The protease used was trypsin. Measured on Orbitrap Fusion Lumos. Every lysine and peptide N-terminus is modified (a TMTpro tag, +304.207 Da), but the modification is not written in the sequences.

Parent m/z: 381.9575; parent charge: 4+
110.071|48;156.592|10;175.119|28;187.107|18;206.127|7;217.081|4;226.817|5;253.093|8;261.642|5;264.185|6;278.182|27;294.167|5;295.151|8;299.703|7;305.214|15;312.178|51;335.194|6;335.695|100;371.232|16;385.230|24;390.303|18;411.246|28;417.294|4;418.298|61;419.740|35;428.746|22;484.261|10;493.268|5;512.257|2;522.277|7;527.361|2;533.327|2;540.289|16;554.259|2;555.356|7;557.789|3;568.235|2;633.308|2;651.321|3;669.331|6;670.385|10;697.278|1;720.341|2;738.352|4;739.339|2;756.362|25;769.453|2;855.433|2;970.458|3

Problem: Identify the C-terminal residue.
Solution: It is arginine (R).

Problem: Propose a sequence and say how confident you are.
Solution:
  LHDVSEEVHR [0.99]

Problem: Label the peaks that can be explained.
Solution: b3^2+ = 335.70; b1 = 418.30; y2 = 312.18; Imm-H = 110.07; b5-H2O^2+ = 419.74; y1 = 175.12; y3 = 411.25; b2^2+ = 278.18; y6 = 756.36; b4^2+ = 385.23; b5^2+ = 428.75; VS internal = 187.11; a1 = 390.30; y4 = 540.29; cleaved tag = 305.21; b6-H2O^2+ = 484.26; b3 = 670.39; y2^2+ = 156.59; y2-NH3 = 295.15; HD internal = 253.09; y4-H2O = 522.28; y3^2+ = 206.13; b2 = 555.36; y5 = 669.33; b6^2+ = 493.27; y2-H2O = 294.17; y4-H2O^2+ = 261.64; y6-H2O = 738.35; SE internal = 217.08; y5-H2O = 651.32; y8 = 970.46; b7^2+ = 557.79; b4 = 769.45; y6-NH3 = 739.34; y7 = 855.43; a2 = 527.36; y9^2+ = 554.26

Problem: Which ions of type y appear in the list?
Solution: y1, y2, y3, y4, y5, y6, y7, y8 and y9.